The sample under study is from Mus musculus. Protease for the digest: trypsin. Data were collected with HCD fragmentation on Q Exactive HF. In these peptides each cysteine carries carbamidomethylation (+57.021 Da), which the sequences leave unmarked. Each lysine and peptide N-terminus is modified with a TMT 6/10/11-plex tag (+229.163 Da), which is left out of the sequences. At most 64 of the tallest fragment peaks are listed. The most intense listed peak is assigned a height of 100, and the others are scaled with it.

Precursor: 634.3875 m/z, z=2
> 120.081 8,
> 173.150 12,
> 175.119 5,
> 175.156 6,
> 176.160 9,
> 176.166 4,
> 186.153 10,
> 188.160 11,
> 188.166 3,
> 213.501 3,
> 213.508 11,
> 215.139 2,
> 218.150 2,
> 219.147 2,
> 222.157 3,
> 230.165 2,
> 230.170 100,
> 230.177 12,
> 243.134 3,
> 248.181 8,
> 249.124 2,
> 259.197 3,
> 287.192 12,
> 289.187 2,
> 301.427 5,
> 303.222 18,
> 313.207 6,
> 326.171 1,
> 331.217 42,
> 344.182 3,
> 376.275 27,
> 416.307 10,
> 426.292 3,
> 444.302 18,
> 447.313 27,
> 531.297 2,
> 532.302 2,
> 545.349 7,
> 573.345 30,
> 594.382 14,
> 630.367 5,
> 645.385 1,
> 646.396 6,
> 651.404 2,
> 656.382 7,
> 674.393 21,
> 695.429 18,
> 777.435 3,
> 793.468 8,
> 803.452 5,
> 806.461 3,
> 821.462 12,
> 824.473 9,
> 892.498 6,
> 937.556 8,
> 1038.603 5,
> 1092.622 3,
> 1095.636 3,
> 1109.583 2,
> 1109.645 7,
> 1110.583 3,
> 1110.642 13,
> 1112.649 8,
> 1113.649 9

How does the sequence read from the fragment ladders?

The precursor is at m/z 634.3875, its charge is 2+, and its neutral mass is 1266.760 Da.

The y-ion series, read from the C-terminus, with a start of 19.018 (water plus a proton):
y1 376.275: +357.257 = K(+229.16)
y2 447.313: +71.038 = A
y3 594.382: +147.069 = F
y4 695.429: +101.047 = T
y5 824.473: +129.044 = E
y6 937.556: +113.083 = L/I
From the final y ion to the whole peptide (MH+): 330.21 = T with the terminal +229.16

b series read N-terminus first; origin at a proton (1.007):
b1 331.217: +330.210 = T with the terminal +229.16
b2 444.302: +113.085 = L/I
b3 573.345: +129.043 = E
b4 674.393: +101.048 = T
b5 821.462: +147.069 = F
b6 892.498: +71.036 = A
From the end of the b ladder to the whole peptide (MH+, less water): 357.26 = K(+229.16)

The peptide matched here is TIETFAK; its mass is calculated as 1266.759 Da. The ladders do not distinguish L from I.

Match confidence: confident
Peak labels: immonium F (120.081), int. IE-CO (215.139), cleaved tag (230.170), int. IE (243.134), int. TF (249.124), a1 (303.222), int. IET-H2O (326.171), b1 (331.217), int. IET (344.182), y1 (376.275), a2 (416.307), b2-H2O (426.292), b2 (444.302), y2 (447.313), a3 (545.349), b3 (573.345), y3 (594.382), a4 (646.396), b4-H2O (656.382), b4 (674.393), y4 (695.429), a5 (793.468), b5-H2O (803.452), y5-H2O (806.461), b5 (821.462), y5 (824.473), b6 (892.498), y6 (937.556)